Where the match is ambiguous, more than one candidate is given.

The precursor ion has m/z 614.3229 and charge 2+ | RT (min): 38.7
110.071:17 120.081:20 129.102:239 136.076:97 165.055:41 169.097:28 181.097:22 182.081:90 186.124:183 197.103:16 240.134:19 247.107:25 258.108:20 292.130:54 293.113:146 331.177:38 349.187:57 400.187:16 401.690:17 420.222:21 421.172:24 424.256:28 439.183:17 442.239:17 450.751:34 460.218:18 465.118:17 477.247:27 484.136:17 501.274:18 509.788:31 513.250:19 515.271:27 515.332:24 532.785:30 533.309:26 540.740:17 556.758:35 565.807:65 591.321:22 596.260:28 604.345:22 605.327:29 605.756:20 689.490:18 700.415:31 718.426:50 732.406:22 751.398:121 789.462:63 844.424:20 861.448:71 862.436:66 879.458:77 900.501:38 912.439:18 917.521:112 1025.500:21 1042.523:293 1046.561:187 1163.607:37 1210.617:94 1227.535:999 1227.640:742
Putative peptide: GKYQKLAQEY
Match probability: 99%
PTMs: none | Chemical formula: C56H86N14O17 | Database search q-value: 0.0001 | Precursor neutral mass: 1226.631 Da | Residues the ladder does not order: G1-K2, K5-L6
Peaks accounted for: immonium Y (136.076), b2-NH3 (169.097), y1 (182.081), b2 (186.124), QE internal (258.108), YQ internal (292.130), y2-H2O (293.113), b3-H2O (331.177), b3 (349.187), KYQ internal (420.222), y3-H2O (421.172), y3 (439.183), b8-NH3 2+ (450.751), b4-NH3 (460.218), b4 (477.247), y8-NH3 2+ (513.250), b9-NH3 2+ (515.271), YQKL internal (533.309), b6-H2O (700.415), b6 (718.426), y6 (751.398), b7 (789.462), y7-H2O (861.448), y7-NH3 (862.436), y7 (879.458), b8-NH3 (900.501), b8 (917.521), y8-NH3 (1025.500), y8 (1042.523), b9 (1046.561), p (1227.640)

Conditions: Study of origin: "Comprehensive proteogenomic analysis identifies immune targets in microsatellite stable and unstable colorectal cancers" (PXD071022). Biological source: Homo sapiens. The workflow contained no protease digestion step. The mass spectrometer was Orbitrap Ascend.